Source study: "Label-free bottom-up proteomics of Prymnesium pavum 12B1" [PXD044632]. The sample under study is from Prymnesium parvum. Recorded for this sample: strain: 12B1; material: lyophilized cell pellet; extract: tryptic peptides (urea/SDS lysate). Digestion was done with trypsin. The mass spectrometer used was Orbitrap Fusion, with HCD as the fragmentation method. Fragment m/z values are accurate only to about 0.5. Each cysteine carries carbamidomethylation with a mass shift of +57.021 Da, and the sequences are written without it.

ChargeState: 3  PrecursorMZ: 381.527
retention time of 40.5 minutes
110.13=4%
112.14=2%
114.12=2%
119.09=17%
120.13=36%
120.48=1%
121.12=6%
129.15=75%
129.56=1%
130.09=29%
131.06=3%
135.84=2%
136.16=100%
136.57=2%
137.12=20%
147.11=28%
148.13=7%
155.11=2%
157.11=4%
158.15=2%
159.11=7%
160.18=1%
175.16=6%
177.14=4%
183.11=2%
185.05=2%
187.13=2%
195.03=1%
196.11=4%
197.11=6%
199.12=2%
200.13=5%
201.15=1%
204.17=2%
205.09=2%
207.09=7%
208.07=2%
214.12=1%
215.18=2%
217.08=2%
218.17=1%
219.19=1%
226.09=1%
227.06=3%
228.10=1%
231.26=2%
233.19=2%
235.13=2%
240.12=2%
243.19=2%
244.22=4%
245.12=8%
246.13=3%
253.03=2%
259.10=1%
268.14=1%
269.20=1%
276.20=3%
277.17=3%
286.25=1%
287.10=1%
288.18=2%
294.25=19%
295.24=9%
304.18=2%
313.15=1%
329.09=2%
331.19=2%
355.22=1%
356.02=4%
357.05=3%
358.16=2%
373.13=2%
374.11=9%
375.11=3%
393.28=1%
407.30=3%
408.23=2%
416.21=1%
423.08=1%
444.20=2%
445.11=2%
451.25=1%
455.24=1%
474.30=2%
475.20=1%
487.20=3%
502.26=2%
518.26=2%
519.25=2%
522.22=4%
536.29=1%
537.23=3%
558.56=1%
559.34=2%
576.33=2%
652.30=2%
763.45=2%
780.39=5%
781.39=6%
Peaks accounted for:
| m/z | ion |
|---|---|
| 147.11 | y1 +K |
| 294.25 | y2 +F |
| 407.30 | y3 +I |
| 780.39 | y6 +EDE |
| 235.13 | b2 +YA |
| 129.15 | y1-H2O |
| 207.09 | a2 |
| 120.13 | immonium F |
| 136.16 | immonium Y |
Possible sequences:
1. YAKEDEIFK	50%
2. YAKEDELFK	50%
The I/L forms fit the peaks equally well.
Neutral mass: 1141.559 Da